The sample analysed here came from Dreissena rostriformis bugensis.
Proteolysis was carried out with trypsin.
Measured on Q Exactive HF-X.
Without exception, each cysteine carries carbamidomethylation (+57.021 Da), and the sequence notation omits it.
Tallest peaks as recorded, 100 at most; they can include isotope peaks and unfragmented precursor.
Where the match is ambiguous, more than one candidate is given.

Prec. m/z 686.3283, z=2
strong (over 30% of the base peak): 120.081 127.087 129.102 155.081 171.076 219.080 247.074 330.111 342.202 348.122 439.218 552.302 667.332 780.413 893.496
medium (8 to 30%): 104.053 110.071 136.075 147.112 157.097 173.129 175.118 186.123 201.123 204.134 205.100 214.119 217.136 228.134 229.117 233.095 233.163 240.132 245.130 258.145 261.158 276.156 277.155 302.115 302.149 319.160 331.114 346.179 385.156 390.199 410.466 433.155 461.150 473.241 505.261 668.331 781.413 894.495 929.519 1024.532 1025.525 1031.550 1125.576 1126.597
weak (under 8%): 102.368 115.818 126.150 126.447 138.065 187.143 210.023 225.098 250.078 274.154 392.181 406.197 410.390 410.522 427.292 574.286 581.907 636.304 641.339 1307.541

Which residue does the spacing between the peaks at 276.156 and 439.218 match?
Subtraction gives 163.062, which matches the residue mass of tyrosine (Y) (163.063).

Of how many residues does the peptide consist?
A total of 11 residues.

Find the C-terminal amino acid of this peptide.
K, that is, lysine.

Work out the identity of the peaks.
104.053: imm M; 129.102: y1-H2O; 136.075: imm Y; 147.112: y1; 201.123: int LD-CO; 205.100: int MT-CO; 217.136: int MI-CO; 219.080: a2; 229.117: int LD; 233.095: int MT; 245.130: int MI; 247.074: b2; 258.145: y2-H2O; 276.156: y2; 277.155: int LY; 330.111: b3-H2O; 331.114: b3-H2O isotope; 342.202: int ILD; 346.179: int TMI; 348.122: b3; 392.181: int DLY; 406.197: int LYE; 439.218: y3; 461.150: b4-H2O; 473.241: int MILD; 505.261: int LDLY; 552.302: y4; 667.332: y5; 668.331: y5 isotope; 780.413: y6; 781.413: y6 isotope; 893.496: y7; 894.495: y7 isotope; 1024.532: y8; 1125.576: y9

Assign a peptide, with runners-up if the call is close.
DMTMILDLYEK
P(correct): 99%

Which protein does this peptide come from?
Tryptophan--tRNA ligase, cytoplasmic (DPMN_097311, A0A9D4R5M3, Dreissena polymorpha), residues 81 to 91.

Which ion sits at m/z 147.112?
The peak at m/z 147.112 is assigned to y1, which represents the last residue (K), charge 1+.

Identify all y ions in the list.
y1, y2, y3, y4, y5, y6, y7, y8 and y9.